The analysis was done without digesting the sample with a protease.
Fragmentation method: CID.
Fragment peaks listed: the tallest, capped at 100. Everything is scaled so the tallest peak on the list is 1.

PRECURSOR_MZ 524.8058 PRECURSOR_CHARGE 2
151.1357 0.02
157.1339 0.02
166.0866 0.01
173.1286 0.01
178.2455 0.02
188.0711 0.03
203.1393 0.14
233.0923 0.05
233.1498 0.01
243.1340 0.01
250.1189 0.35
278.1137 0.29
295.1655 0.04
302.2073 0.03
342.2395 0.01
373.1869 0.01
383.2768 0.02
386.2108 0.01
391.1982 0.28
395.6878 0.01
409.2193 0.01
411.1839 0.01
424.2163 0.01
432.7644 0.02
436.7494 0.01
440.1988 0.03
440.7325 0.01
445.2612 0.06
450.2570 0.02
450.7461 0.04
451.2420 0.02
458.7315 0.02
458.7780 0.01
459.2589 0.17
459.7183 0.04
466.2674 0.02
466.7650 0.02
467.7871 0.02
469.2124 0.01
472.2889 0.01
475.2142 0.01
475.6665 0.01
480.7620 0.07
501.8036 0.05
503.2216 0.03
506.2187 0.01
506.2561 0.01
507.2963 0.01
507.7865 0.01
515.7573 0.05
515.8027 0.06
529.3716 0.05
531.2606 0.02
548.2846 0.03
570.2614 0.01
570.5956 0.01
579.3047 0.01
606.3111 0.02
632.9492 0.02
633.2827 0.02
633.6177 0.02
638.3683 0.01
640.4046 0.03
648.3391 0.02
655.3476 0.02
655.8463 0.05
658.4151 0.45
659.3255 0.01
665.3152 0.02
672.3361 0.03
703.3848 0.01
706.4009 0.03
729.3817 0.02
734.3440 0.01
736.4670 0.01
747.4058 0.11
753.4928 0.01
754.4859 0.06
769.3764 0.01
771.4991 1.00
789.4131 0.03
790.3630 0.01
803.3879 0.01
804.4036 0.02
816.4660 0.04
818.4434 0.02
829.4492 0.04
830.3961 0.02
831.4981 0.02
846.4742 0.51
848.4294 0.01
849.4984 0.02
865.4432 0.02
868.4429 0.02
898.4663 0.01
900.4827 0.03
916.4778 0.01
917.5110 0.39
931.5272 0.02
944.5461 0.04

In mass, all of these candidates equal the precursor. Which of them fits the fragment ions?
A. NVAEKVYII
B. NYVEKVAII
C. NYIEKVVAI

C
Ion types: b and y; matched: 3 for A, 6 for B and 13 for C.

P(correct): 0.99
Interpreted peaks:
ion	m/z
y2	203.14
internal-IE	243.13
a2	250.12
b2	278.11
y3	302.21
b3-H2O	373.19
b3	391.20
b8-H2O^2+	450.26
b8-NH3^2+	450.75
y8-H2O^2+	458.78
b8^2+	459.26
y8^2+	467.79
precursor-H2O^2+	515.80
y5	529.37
y6-H2O	640.40
b5	648.34
y6	658.42
b6	747.41
y7-H2O	753.49
y7	771.50
b7-NH3	829.45
b7	846.47
b8-NH3	900.48
b8	917.51